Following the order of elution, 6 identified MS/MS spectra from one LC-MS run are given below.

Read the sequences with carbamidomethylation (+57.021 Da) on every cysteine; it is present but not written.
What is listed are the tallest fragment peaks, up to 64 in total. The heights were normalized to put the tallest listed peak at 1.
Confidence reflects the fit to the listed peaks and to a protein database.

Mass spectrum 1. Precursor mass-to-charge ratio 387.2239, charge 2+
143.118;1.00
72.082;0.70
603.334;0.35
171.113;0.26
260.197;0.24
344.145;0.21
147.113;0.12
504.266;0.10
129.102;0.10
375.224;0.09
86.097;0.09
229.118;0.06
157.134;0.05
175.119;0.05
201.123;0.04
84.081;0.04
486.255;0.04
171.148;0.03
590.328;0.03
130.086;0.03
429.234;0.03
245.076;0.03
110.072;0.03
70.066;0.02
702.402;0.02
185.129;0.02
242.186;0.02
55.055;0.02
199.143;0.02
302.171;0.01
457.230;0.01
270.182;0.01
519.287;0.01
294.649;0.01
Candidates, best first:
1) AVVEDLK | almost certain
Precursor mass error: +0.2 ppm | Taxon: Myxococcus xanthus
Ions assigned: immonium V (72.08), immonium K-NH3 (84.08), immonium L/I (86.10), y1-H2O+ (129.10), y1-NH3+ (130.09), a2+ (143.12), y1+ (147.11), b2+ (171.11), internal VV-CO (171.15), internal VV (199.14), internal VE-CO (201.12), internal VE (229.12), a3+ (242.19), internal ED (245.08), y2+ (260.20), b3+ (270.18), y5++ (302.17), internal VED (344.15), y3+ (375.22), internal VEDL (457.23), y4-H2O+ (486.26), y4+ (504.27), y5+ (603.33), y6+ (702.40)

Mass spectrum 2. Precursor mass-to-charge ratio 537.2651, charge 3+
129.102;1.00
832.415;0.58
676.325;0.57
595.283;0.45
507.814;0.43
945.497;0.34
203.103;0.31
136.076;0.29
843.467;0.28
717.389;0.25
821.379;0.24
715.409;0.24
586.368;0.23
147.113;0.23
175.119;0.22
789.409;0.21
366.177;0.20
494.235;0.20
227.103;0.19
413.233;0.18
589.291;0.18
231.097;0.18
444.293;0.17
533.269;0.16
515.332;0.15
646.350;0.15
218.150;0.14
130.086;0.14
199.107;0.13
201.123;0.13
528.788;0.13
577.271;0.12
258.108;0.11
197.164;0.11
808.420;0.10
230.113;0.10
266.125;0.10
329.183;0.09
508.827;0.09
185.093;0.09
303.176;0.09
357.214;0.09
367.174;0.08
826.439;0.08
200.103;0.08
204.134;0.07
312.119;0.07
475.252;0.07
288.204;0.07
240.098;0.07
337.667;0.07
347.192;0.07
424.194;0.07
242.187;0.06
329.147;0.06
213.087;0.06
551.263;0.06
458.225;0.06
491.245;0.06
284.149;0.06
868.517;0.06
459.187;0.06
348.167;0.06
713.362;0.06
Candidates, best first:
1) DLHQTPELSNQEAK | almost certain
Precursor mass error: -0.6 ppm | Taxon: Myxococcus xanthus
Ions assigned: y1-H2O+ (129.10), y1-NH3+ (130.09), y1+ (147.11), a2+ (201.12), y2+ (218.15), internal QEA (329.15), y3-H2O+ (329.18), b6-H2O++ (337.67), y3+ (347.19), b3-H2O+ (348.17), b3+ (366.18), internal HQT (367.17), y4-NH3+ (458.23), y4+ (475.25), b4+ (494.24), b5-H2O+ (577.27), y5+ (589.29), b5+ (595.28), y6+ (676.33), y7+ (789.41), b7+ (821.38)

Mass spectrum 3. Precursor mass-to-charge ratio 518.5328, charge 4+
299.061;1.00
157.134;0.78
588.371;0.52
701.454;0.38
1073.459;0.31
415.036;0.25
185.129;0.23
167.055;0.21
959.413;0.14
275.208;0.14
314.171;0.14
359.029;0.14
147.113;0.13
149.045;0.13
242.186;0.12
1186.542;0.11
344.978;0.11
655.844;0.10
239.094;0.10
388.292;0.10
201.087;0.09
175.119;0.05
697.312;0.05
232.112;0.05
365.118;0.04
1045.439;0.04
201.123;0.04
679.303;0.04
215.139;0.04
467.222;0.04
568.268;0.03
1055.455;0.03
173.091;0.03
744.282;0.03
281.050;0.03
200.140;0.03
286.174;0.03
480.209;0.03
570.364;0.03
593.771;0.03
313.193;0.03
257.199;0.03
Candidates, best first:
1) ALDTLHTEFDNLLAELKK | highly likely
Precursor mass error: +1.1 ppm | Taxon: Myxococcus xanthus
Ions assigned: y1+ (147.11), a2+ (157.13), b2+ (185.13), y2-H2O+ (257.20), y2+ (275.21), y5-NH3++ (286.17), internal LAE (314.17), y3+ (388.29), internal DTLH (467.22), y5-H2O+ (570.36), y5+ (588.37), y6+ (701.45)

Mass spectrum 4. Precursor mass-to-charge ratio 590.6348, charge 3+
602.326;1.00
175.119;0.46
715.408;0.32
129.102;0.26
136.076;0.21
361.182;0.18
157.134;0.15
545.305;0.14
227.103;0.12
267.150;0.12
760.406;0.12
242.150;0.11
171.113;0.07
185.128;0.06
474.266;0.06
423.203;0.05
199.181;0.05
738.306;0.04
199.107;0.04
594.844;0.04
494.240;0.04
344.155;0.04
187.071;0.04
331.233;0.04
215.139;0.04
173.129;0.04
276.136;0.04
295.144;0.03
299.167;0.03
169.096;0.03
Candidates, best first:
1) FFQAEDFGLIGAIADR | almost certain
Precursor mass error: +2.3 ppm | Taxon: Myxococcus xanthus
Ions assigned: internal AI-CO (157.13), internal GL (171.11), y1+ (175.12), internal AI (185.13), internal AD (187.07), internal IGA (242.15), a2+ (267.15), internal FQ (276.14), b2+ (295.14), y3-NH3+ (344.16), y3+ (361.18), b3+ (423.20), y4+ (474.27), b4+ (494.24), y5+ (545.31), y6+ (602.33), y7+ (715.41), b6+ (738.31)

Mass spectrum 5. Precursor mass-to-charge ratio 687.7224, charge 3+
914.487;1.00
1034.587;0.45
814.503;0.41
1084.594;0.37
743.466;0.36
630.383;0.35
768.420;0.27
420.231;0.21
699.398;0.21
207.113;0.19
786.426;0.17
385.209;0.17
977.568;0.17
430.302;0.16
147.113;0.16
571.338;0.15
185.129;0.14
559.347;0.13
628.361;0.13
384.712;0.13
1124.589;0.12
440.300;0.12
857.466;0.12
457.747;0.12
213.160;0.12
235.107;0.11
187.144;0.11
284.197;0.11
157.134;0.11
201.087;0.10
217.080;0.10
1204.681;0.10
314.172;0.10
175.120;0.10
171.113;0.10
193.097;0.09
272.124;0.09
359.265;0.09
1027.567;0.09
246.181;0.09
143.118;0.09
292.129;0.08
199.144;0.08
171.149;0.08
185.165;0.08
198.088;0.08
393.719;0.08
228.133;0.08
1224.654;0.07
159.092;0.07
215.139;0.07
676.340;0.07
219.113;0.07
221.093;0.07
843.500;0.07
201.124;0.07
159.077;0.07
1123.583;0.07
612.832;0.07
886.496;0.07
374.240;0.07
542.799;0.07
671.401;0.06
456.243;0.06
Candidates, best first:
1) RALVMGASAGLGYAIAEALVK | almost certain
Precursor mass error: +0.1 ppm | Taxon: Myxococcus xanthus
Ions assigned: internal GL-CO (143.12), y1+ (147.11), internal AL-CO (157.13), internal AS (159.08), internal GL (171.11), internal AL (185.13), internal LV-CO (185.17), internal GY-CO (193.10), internal AE (201.09), internal YA-CO (207.11), internal LV (213.16), internal GY (221.09), internal GLG (228.13), internal YA (235.11), y2+ (246.18), internal AEA (272.12), internal ALV (284.20), internal GYA (292.13), internal IAE (314.17), y3+ (359.27), b8-H2O++ (384.71), internal AIAE (385.21), b8++ (393.72), b9-H2O++ (420.23), y4+ (430.30), b4+ (440.30), b10++ (457.75), b12++ (542.80), y5+ (559.35), b5+ (571.34), b6+ (628.36), y6+ (630.38), a7+ (671.40), b7+ (699.40), y7+ (743.47), b8-H2O+ (768.42), b8+ (786.43), y8+ (814.50), b9+ (857.47), a10+ (886.50), b10+ (914.49), y9+ (977.57), b11+ (1027.57), y10+ (1034.59), b12+ (1084.59)

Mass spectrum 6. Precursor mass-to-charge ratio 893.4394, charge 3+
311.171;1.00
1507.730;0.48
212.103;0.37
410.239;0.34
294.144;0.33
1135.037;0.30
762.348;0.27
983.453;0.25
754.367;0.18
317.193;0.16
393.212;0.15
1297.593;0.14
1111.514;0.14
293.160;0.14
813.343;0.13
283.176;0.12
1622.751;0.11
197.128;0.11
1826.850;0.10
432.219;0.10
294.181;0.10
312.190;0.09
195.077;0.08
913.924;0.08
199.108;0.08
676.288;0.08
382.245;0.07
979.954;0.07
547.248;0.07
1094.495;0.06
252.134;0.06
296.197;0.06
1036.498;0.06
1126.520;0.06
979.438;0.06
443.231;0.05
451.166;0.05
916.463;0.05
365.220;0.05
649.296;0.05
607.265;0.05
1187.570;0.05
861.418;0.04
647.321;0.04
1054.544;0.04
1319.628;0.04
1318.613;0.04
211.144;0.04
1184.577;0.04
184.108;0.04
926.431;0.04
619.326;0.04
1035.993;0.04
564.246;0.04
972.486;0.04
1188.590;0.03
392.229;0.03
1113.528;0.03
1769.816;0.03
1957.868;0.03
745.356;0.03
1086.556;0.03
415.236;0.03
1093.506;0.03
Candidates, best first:
1) NPVVPTLMGFDPLWQGLHEDDAAR | almost certain
Precursor mass error: +0.2 ppm | Taxon: Myxococcus xanthus
Ions assigned: a2+ (184.11), b2-NH3+ (195.08), internal PV (197.13), internal PT (199.11), internal PL (211.14), b2+ (212.10), a3+ (283.18), b3-H2O+ (293.16), b3-NH3+ (294.14), internal PTL-H2O (294.18), internal PVV (296.20), b3+ (311.17), internal PTL (312.19), y3+ (317.19), a4+ (382.25), b4-H2O+ (392.23), b4-NH3+ (393.21), b4+ (410.24), y4+ (432.22), internal PTLM (443.23), internal MGFD (451.17), y5+ (547.25), internal PTLMGF (647.32), y11++ (649.30), y6+ (676.29), y13-H2O++ (745.36), y13++ (754.37), y7+ (813.34), y16++ (913.92), y8+ (926.43), y17++ (979.44), y9+ (983.45), y18++ (1035.99), y18++ isotope (1036.50), y10-H2O+ (1093.51), y10-NH3+ (1094.50), y10+ (1111.51), y20-NH3++ (1126.52), y20++ (1135.04), y21++ (1184.58), y11+ (1297.59), y13+ (1507.73), y14+ (1622.75), y15+ (1769.82), y16+ (1826.85), y17+ (1957.87)

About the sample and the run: Sample organism: Myxococcus xanthus DK 1622. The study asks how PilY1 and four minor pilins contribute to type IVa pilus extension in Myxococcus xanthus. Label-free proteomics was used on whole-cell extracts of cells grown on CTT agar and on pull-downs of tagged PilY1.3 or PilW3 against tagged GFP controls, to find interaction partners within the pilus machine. Sample conditions: strain: DK1622 derivative. The protease used was trypsin. The mass spectrometer used for acquisition was Q Exactive.